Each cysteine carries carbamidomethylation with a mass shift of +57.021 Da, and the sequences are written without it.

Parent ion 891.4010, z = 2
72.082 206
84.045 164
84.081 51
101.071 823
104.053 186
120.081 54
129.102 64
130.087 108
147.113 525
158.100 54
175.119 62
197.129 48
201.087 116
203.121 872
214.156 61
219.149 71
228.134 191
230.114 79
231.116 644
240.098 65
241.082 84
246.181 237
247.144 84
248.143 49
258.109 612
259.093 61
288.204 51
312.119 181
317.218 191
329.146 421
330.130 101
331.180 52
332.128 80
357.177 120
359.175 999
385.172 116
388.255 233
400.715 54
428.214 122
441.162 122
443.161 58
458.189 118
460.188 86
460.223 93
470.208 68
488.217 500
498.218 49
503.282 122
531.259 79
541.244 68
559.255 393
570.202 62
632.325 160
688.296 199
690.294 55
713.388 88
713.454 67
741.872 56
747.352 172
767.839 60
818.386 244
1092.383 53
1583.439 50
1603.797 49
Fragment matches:
72.082 → V immonium
84.045 → E-H2O immonium
84.081 → K-NH3 immonium
101.071 → Q immonium
104.053 → M immonium
120.081 → F immonium
129.102 → y1-H2O
130.087 → y1-NH3
147.113 → y1
201.087 → int(EA)
203.121 → a2
228.134 → int(VQ)
230.114 → int(QE-CO)
231.116 → b2
240.098 → int(QE-H2O)
241.082 → int(EE-H2O)
246.181 → y2
258.109 → int(QE)
259.093 → int(EE)
312.119 → int(EAE-H2O)
317.218 → y3
329.146 → int(QEA)
330.130 → int(EAE)
331.180 → a3
357.177 → int(VQE)
359.175 → b3
388.255 → y4
428.214 → int(VQEA)
458.189 → int(QEAE)
460.223 → a4
470.208 → b4-H2O
488.217 → b4
503.282 → y5
531.259 → a5
541.244 → b5-H2O
559.255 → b5
632.325 → y6
688.296 → b6
747.352 → y7
818.386 → y8
Possible sequences: {"MVQEAEEFADEDAAVK": "99%"}
Elemental formula: C75H116N18O30S | Calculated monoisotopic mass: 1780.7825 Da | Matched intensity: 86% | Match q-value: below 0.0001 | From protein: Heat shock 70 kDa protein C (CNAG_06443, J9VW24) | Taxon: Cryptococcus neoformans | Precursor neutral mass: 1780.787 Da | Residues whose order the peaks leave open: M1-V2, E7-F8

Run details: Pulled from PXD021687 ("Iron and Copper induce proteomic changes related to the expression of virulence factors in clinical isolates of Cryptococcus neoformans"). Sample origin: Cryptococcus neoformans VNI. Recorded for this sample: strain: clinical isolate 2807 (VNI); material: cytoplasmic protein extract of yeast cells; medium: minimal medium. Enzymatic digestion was performed using trypsin. Tandem mass spectra were obtained on Q Exactive HF.